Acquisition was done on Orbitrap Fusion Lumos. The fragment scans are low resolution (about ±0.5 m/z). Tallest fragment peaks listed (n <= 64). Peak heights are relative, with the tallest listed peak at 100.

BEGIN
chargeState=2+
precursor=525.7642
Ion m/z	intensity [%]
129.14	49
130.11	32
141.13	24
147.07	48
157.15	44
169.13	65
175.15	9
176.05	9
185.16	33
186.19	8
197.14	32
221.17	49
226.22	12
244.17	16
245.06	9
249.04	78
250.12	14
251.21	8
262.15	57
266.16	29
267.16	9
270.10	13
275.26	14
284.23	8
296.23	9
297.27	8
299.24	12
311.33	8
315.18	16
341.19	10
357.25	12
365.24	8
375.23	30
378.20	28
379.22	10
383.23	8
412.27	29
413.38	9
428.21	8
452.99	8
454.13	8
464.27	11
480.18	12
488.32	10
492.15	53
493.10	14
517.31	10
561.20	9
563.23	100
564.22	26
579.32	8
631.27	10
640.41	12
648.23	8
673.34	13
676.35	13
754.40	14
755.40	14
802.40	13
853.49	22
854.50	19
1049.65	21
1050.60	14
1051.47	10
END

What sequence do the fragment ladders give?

The uncharged mass of the precursor at m/z 525.7642 (2+) is 1049.514 Da.

Stepping through the y ions from the C-terminus, beginning from water plus a proton (19.018):
y1 147.07: +128.05 = K/Q
y2 262.15: +115.08 = D
y3 375.23: +113.08 = L/I
y4 488.32: +113.09 = L/I
y6 673.34: +185.02 = a gap that could be A + N, or G + K/Q
y7 802.40: +129.06 = E
MH+ minus the last y ion: 248.12 = a gap that could be F + T, or M(+15.99) + T

b fragments, read from the N-terminus, starting with one proton (1.007):
b2 249.04: +248.03 = a gap that could be F + T, or M(+15.99) + T
b3 378.20: +129.16 = E
b4 492.15: +113.95 = N
b5 563.23: +71.08 = A
b6 676.35: +113.12 = L/I
Subtracting water and the last b ion from MH+: 356.16 = a gap (residues unknown)

These singly charged ions give only part of the sequence: <248.03>ENALLD(K/Q). L stands for leucine or isoleucine, which have the same mass.

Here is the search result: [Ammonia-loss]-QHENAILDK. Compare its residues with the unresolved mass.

248.03 Da is [Ammonia-loss]-QH, whose residues add up to 248.091.
Whole peptide: calculated 1049.514 Da, measured 1049.514.

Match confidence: 99%
What each peak is:
m/z 147.07: y1
m/z 262.15: y2
m/z 375.23: y3
m/z 488.32: y4
m/z 673.34: y6
m/z 802.40: y7
m/z 249.04: b2
m/z 378.20: b3
m/z 492.15: b4
m/z 563.23: b5
m/z 676.35: b6
m/z 129.14: y1-H2O
m/z 244.17: y2-H2O
m/z 357.25: y3-H2O
m/z 221.17: a2
m/z 379.22: b3+i
m/z 493.10: b4+i
m/z 564.22: b5+i